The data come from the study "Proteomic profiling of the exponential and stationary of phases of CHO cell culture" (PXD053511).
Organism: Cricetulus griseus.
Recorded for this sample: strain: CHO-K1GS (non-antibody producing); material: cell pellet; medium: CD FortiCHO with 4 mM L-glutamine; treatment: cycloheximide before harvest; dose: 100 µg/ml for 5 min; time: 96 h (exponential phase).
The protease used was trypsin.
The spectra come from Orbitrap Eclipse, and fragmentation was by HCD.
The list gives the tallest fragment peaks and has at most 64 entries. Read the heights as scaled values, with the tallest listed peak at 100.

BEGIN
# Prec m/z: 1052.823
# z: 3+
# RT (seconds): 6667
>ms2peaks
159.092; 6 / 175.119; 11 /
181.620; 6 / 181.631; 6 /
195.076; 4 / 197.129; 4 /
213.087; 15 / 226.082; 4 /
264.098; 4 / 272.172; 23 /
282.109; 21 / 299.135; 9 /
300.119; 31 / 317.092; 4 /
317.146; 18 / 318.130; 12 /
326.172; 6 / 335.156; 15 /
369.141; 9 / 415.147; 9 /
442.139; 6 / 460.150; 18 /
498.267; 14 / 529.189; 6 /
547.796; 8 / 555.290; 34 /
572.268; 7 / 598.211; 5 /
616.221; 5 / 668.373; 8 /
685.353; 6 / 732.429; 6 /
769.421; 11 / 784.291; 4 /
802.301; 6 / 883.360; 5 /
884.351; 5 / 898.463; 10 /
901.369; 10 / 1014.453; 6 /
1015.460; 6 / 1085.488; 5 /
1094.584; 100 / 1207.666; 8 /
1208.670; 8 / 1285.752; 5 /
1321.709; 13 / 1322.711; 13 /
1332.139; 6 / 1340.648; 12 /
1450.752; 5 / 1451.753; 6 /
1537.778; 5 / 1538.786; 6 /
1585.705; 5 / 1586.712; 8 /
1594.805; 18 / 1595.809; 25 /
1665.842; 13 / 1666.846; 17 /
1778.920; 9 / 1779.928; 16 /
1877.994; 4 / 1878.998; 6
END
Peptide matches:
1. (+42.01)-TSSC(+57.02)PDSDNSWVLAGSENLPVETLGPEPR (very high)
Modified residues: acetylation on the N-terminus and carbamidomethylation on C4
Elemental formula: C133H206N36O51S
Share of listed intensity explained: 70%
Measured neutral mass: 3155.447 Da
Order taken from the database: T1-S3, C4-W11, P20-V21, P26-E27
Fragment annotation: W immonium 159.092 | y1 175.119 | internal-PV 197.129 | b2-H2O 213.087 | y2 272.172 | b3-H2O 300.119 | b3 318.130 | internal-PVE 326.172 | internal-PDSD 415.147 | b4-H2O 460.150 | y4 498.267 | internal-PDSDN 529.189 | y10 2+ 547.796 | y5 555.290 | internal-PDSDNS 616.221 | y6 668.373 | y7 769.421 | y8 898.463 | y10 1094.584 | y11 1207.666 | y11 isotope 1208.670 | y12 1321.709 | y12 isotope 1322.711 | y13 1450.752 | y13 isotope 1451.753 | y14 1537.778 | y14 isotope 1538.786 | y15 1594.805 | y15 isotope 1595.809 | y16 1665.842 | y16 isotope 1666.846 | y17 1778.920 | y17 isotope 1779.928 | y18 1877.994 | y18 isotope 1878.998